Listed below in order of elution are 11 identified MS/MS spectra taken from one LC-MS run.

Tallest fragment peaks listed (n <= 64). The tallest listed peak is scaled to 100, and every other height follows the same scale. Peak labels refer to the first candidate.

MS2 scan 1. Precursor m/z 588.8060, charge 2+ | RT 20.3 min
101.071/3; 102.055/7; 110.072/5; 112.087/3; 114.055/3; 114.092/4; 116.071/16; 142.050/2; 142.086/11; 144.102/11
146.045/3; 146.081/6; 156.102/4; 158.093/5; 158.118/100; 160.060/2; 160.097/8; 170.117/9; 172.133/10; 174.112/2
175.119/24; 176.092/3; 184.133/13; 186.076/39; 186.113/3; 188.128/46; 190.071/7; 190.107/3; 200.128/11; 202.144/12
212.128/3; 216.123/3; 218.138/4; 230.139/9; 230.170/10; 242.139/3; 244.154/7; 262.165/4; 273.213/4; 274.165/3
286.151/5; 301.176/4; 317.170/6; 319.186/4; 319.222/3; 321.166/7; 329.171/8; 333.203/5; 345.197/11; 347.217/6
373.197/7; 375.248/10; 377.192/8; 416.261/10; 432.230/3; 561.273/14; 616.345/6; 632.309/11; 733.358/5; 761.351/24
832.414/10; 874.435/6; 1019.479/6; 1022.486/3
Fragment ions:
  101.071 imm Q
  102.055 imm E
  112.087 imm R-NH3
  158.093 y1-NH3
  175.119 y1
  230.170 cleaved tag
  286.151 y2-NH3
  345.197 b1
  373.197 y6^2+
  416.261 y3
  432.230 b2
  561.273 b3
  616.345 y5
  632.309 b4
  733.358 a5
  761.351 b5
  832.414 y7
  874.435 b6
Rank 1: (+229.16)-DSEAELQR - 0.99
Calculated mass: 1175.5985 Da
Error: -0.9 ppm
Measured neutral mass: 1175.597 Da

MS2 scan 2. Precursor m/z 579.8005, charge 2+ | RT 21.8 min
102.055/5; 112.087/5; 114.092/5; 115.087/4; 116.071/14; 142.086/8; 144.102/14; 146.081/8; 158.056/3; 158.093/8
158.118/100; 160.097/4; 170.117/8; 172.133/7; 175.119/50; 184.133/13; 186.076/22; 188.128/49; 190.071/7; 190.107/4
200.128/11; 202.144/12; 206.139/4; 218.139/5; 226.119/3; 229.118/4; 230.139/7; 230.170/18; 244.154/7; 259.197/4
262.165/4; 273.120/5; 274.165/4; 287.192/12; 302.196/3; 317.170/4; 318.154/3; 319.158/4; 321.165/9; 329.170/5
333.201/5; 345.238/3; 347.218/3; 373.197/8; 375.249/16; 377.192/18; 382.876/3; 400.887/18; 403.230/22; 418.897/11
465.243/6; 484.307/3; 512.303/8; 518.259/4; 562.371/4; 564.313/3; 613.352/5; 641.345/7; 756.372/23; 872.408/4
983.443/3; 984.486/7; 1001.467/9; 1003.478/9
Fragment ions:
  102.055 imm E
  112.087 imm R-NH3
  158.093 y1-NH3
  175.119 y1
  230.170 cleaved tag
  259.197 a1
  273.120 y2-NH3
  287.192 b1
  403.230 y3
  484.307 a3
  512.303 b3
  518.259 y4
  613.352 a4
  641.345 b4
  756.372 b5
  872.408 y7
  984.486 b7
Rank 1: (+229.16)-GPQEDLDR - 0.98
Calculated mass: 1157.5880 Da
Error: -1.3 ppm
Measured neutral mass: 1157.586 Da

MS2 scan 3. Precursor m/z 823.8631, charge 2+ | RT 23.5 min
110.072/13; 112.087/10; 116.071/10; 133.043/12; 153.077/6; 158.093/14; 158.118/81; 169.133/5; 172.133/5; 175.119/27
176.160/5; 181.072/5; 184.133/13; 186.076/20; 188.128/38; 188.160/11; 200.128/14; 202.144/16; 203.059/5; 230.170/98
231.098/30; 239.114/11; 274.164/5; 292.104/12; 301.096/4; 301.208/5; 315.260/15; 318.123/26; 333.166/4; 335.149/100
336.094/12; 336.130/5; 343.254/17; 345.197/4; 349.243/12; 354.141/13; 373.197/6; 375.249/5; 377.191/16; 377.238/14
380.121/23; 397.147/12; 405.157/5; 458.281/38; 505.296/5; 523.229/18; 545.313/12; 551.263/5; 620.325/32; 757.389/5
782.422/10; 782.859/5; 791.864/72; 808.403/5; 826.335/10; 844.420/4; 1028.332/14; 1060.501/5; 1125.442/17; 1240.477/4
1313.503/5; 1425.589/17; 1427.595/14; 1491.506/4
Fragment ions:
  112.087 imm R-NH3
  133.043 imm C(cam)
  158.093 y1-NH3
  175.119 y1
  230.170 cleaved tag
  315.260 a1
  318.123 y2-NH3
  335.149 y2
  343.254 b1
  405.157 y3-NH3
  458.281 b2
  523.229 y4
  545.313 b3
  757.389 b5-CH4SO
  791.864 precursor-CH4SO^2+
  826.335 y7
  844.420 b6-CH4SO
  1060.501 b8-CH4SO
  1125.442 y10-CH4SO
  1240.477 y11-CH4SO
Rank 1: (+229.16)-LDSM(+15.99)ESSETSC(+57.02)R - 0.99
Calculated mass: 1645.7126 Da
Error: -0.6 ppm
Measured neutral mass: 1645.712 Da

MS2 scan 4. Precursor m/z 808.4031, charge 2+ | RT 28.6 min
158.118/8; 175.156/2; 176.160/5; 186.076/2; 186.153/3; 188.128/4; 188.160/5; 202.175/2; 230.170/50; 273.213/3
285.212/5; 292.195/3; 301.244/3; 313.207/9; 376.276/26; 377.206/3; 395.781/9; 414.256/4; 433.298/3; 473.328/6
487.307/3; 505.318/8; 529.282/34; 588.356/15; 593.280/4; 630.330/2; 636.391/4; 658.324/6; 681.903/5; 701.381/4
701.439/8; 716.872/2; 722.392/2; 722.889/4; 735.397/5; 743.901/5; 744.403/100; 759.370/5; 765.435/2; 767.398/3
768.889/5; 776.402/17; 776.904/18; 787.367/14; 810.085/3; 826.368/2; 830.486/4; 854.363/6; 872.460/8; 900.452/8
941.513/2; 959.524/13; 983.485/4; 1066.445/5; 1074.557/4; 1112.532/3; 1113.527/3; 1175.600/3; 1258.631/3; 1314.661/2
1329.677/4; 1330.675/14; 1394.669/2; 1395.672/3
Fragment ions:
  230.170 cleaved tag
  376.276 y1
  377.206 b1
  414.256 b2-CH4SO
  487.307 y2-H2O
  505.318 y2
  529.282 b3-CH4SO
  588.356 y3-CH4SO
  593.280 b3
  658.324 b4-CH4SO
  701.439 y4-CH4SO
  765.435 y4
  776.402 precursor-CH4SO^2+
  776.904 precursor-CH4SO^2+ 13C
  787.367 b5-CH4SO
  830.486 y5-CH4SO
  900.452 b6-CH4SO
  959.524 y6-CH4SO
  1074.557 y7-CH4SO
  1175.600 y8-CH4SO
Rank 1: (+229.16)-M(+15.99)TDEEIM(+15.99)EK(+229.16) - 0.90
Calculated mass: 1614.7887 Da
Error: +1.8 ppm
Measured neutral mass: 1614.792 Da

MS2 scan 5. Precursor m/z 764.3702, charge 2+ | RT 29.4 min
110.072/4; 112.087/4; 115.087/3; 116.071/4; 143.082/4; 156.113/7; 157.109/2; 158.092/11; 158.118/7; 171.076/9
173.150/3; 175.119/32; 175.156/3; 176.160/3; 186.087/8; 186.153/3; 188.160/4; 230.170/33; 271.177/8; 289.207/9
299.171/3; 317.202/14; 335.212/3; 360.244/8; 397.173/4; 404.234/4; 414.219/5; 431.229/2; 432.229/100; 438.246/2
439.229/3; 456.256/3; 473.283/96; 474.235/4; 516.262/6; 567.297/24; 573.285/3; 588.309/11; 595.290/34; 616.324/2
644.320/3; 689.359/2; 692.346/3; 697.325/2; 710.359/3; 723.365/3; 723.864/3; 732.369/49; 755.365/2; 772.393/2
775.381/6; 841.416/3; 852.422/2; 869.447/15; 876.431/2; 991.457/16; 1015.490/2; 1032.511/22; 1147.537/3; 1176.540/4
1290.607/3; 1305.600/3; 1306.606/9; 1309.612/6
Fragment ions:
  112.087 imm R-NH3
  157.109 y1-H2O
  158.092 y1-NH3
  175.119 y1
  186.087 internal-GQ
  230.170 cleaved tag
  271.177 y2-NH3
  289.207 a1
  299.171 internal-GQL
  317.202 b1
  404.234 a2
  414.219 b2-H2O
  432.229 b2
  456.256 y4-NH3
  473.283 y4
  567.297 a3
  588.309 y5
  595.290 b3
  689.359 y6
  692.346 b4
  732.369 precursor-CH4SO^2+
  755.365 precursor-H2O^2+
  772.393 y7-CH4SO
  775.381 b5-CH4SO
  869.447 y8-CH4SO
  876.431 b6-CH4SO
  991.457 b7-CH4SO
  1032.511 y9-CH4SO
  1147.537 y10-CH4SO
  1176.540 b9-CH4SO
Rank 1: (+229.16)-SDYPM(+15.99)TDGQLR - 0.99
Calculated mass: 1526.7238 Da
Error: +1.3 ppm
Measured neutral mass: 1526.726 Da

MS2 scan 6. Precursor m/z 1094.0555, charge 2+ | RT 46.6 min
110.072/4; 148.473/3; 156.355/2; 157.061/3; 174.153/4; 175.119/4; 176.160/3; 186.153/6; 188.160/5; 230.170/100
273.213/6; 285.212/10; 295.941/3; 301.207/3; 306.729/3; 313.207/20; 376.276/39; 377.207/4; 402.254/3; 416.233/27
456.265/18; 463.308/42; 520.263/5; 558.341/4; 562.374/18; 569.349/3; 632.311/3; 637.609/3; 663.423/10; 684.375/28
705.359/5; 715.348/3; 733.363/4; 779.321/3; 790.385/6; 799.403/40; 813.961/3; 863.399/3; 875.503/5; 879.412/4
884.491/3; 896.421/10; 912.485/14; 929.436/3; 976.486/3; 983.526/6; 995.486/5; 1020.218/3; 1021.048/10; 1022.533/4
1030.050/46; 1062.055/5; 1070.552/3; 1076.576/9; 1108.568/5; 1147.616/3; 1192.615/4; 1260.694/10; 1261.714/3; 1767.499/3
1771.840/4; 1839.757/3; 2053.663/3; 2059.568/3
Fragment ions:
  175.119 y1
  230.170 cleaved tag
  273.213 a1
  301.207 b1
  416.233 b2
  632.311 b4
  705.359 y7
  715.348 b5-H2O
  733.363 b5
  879.412 y9
  896.421 b6
  995.486 b7
  1108.568 b8
  1192.615 y12
  1771.840 y17
Rank 1: (+229.16)-ADESTYVLVTSSGSGVTER - 0.90
Calculated mass: 2186.0906 Da
Error: +2.7 ppm
Measured neutral mass: 2186.096 Da

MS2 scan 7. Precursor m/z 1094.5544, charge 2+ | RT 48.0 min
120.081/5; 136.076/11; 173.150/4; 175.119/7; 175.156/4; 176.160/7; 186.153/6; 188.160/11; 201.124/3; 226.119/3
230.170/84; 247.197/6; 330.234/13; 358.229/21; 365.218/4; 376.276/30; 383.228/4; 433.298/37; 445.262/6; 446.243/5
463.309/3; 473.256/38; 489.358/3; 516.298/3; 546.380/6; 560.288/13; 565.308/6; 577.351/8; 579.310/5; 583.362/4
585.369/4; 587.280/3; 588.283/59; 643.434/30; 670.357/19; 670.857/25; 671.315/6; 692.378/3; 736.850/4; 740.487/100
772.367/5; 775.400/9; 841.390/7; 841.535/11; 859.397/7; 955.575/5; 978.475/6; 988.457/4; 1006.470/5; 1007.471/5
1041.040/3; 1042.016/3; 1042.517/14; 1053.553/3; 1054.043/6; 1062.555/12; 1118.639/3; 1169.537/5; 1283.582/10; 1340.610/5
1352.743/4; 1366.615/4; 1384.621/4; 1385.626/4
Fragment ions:
  120.081 imm F
  136.076 imm Y
  230.170 cleaved tag
  330.234 a1
  358.229 b1
  365.218 internal-PPLG
  376.276 y1
  433.298 y2
  445.262 a2
  473.256 b2
  546.380 y3
  560.288 a3
  588.283 b3
  643.434 y4
  671.315 b4-CH4SO
  740.487 y5
  772.367 b5-CH4SO
  841.535 y6
  859.397 b6-CH4SO
  955.575 y7
  1006.470 b7-CH4SO
  1007.471 b7-CH4SO 13C
  1062.555 precursor-CH4SO^2+
  1118.639 y8
  1169.537 b8-CH4SO
  1283.582 b9-CH4SO
  1352.743 y10
  1384.621 b10-CH4SO
  1385.626 b10-CH4SO 13C
Rank 1: (+229.16)-QDDM(+15.99)TSFYNTPPLGK(+229.16) - 0.99
Calculated mass: 2187.0924 Da
Error: +0.9 ppm
Measured neutral mass: 2187.094 Da

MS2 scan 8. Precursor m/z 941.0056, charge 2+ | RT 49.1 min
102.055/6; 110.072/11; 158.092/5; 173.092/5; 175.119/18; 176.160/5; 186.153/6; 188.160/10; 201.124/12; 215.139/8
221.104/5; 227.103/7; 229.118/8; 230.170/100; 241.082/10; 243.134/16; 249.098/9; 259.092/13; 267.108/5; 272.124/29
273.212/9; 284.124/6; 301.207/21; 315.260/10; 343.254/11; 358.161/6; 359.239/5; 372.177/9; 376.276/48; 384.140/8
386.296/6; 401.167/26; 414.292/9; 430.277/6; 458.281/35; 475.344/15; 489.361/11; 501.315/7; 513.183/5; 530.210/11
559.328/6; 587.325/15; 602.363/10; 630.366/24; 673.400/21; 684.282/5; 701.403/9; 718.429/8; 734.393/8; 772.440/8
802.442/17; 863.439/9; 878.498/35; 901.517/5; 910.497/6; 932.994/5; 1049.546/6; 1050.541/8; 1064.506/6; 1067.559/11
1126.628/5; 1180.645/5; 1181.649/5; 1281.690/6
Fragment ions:
  102.055 imm E
  230.170 cleaved tag
  315.260 a1
  343.254 b1
  376.276 y1
  458.281 b2
  475.344 y2
  559.328 a3
  587.325 b3
  701.403 y4-NH3
  718.429 y4
  734.393 b4
  863.439 b5
  1064.506 b7
Rank 1: (+229.16)-IDEFESNVNEVK(+229.16) - 0.99
Calculated mass: 1879.9933 Da
Error: +1.8 ppm
Measured neutral mass: 1879.997 Da

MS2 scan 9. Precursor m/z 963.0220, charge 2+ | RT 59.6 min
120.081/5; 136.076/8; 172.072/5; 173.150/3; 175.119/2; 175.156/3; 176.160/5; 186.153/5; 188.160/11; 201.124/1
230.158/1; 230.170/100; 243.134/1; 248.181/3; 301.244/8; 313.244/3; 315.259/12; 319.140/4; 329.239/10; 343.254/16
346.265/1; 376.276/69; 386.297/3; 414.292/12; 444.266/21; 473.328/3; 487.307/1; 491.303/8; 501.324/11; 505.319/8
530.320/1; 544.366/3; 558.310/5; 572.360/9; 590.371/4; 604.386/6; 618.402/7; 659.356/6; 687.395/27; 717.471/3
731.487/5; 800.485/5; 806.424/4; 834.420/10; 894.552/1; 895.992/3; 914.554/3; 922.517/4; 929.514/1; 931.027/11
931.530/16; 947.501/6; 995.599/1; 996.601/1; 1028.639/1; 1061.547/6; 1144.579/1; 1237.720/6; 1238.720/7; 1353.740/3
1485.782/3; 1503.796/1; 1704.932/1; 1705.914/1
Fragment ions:
  120.081 imm F
  230.170 cleaved tag
  301.244 a1
  329.239 b1
  376.276 y1
  444.266 b2
  491.303 y2
  558.310 b3
  604.386 y3
  717.471 y4
  806.424 a5
  834.420 b5
  914.554 y6-CH4SO
  931.027 precursor-CH4SO^2+
  931.530 precursor-CH4SO^2+ 13C
  947.501 b6
  1061.547 b7
  1144.579 b8-CH4SO
  1485.782 b11-CH4SO
Rank 1: (+229.16)-VDNEFLNM(+15.99)LLDK(+229.16) - 0.90
Calculated mass: 1924.0381 Da
Error: -4.5 ppm
Measured neutral mass: 1924.029 Da
Probable second peptide in the scan: (+229.16)-LASADIETYLLEK(+229.16) (2+, m/z 962.56): b2 414.292, b3 501.324, y2 505.319, b4 572.360, y3 618.402, y4 731.487, y5 894.552, b7 929.514, y6 995.599, y8 1237.720

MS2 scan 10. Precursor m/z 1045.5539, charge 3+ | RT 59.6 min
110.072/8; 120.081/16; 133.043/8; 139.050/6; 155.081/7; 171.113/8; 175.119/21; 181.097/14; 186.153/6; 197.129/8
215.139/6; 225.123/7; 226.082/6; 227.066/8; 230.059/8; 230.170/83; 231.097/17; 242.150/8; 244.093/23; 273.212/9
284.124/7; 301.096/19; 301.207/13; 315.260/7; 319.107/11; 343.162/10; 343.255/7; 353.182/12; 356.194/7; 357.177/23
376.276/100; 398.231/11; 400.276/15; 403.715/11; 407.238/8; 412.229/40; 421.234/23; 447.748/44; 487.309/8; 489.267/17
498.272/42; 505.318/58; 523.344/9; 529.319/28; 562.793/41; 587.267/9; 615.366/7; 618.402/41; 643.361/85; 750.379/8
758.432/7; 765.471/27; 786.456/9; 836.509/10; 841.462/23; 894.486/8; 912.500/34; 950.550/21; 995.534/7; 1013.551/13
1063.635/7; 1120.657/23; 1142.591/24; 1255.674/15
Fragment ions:
  120.081 imm F
  133.043 imm C(cam)
  171.113 internal-AV
  226.082 internal-EN-H2O
  230.170 cleaved tag
  231.097 internal-TE
  242.150 internal-IQ
  244.093 internal-EN
  273.212 a1
  301.096 internal-C(+57.02)SA-H2O
  301.207 b1
  319.107 internal-C(+57.02)SA
  343.162 internal-VEN
  356.194 internal-GLNA
  357.177 internal-IQD
  376.276 y1
  400.276 b2
  487.309 y2-H2O
  505.318 y2
  529.319 b3
  615.366 a4
  618.402 y3
  643.361 b4
  765.471 y4
  836.509 y5
  841.462 b6
  894.486 b7-H2O
  912.500 b7
  950.550 y6
  995.534 b8-H2O
  1013.551 b8
  1063.635 y7
  1120.657 y8
  1142.591 b9
  1255.674 b10
Rank 1: (+229.16)-AVENPTATEIQDVC(+57.02)SAVGLNAFLEK(+229.16) - 0.99
Calculated mass: 3133.6371 Da
Error: +0.9 ppm
Measured neutral mass: 3133.640 Da

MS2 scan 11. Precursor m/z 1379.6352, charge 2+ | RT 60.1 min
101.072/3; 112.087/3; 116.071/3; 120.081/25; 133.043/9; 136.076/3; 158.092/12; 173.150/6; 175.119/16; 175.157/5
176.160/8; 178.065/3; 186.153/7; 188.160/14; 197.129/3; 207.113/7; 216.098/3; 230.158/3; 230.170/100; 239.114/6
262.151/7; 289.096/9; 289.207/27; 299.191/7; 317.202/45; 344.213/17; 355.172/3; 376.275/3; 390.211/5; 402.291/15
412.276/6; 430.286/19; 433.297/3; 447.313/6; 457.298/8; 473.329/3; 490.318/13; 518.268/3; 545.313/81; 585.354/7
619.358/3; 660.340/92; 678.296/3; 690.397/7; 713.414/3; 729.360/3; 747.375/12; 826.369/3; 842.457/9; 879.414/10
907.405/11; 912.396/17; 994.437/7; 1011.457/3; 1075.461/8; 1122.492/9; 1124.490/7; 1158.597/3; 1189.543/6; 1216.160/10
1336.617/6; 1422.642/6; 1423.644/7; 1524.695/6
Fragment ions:
  101.072 imm Q
  112.087 imm R-NH3
  120.081 imm F
  133.043 imm C(cam)
  136.076 imm Y
  158.092 y1-NH3
  175.119 y1
  216.098 internal-SQ
  230.170 cleaved tag
  262.151 y2
  289.096 internal-C(+57.02)Q
  289.207 a1
  317.202 b1
  390.211 y3
  402.291 a2
  412.276 b2-H2O
  430.286 b2
  518.268 y4
  545.313 b3
  660.340 b4
  678.296 y5
  729.360 b5-H2O
  747.375 b5
  879.414 a6
  907.405 b6
  912.396 y7
  994.437 b7
  1075.461 y8
  1122.492 b8
  1336.617 b10
  1422.642 y11
  1423.644 b11
Rank 1: (+229.16)-SLDDSC(+57.02)SQLTSFLYSFC(+57.02)QQSR - 0.99
Calculated mass: 2757.2577 Da
Error: -0.7 ppm
Measured neutral mass: 2757.256 Da

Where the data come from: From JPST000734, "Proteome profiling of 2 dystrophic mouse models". The sample is from Mus musculus. Proteome profiling of tibialis anterior muscle from wild-type C57BL/6 mice and two dystrophin-deficient Duchenne muscular dystrophy models (mdx and mdx52) at three ages, with three mice per group. Each age was analysed as one TMT10 set containing all three genotypes, then fractionated by peptide isoelectric focusing. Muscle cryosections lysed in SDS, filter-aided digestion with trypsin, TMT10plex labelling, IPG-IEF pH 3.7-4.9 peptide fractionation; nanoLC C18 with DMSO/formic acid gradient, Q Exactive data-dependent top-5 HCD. The sample: strain: C57BL/6 background; material: tibialis anterior muscle; health: mixed: healthy and Duchenne muscular dystrophy models; time: 16 weeks of age; multiplexed genotypes: wild type, mdx, mdx52 (3 mice each); fraction: IEF fraction 19. The digesting enzyme was trypsin. Acquisition details: instrument Q Exactive, fragmentation HCD.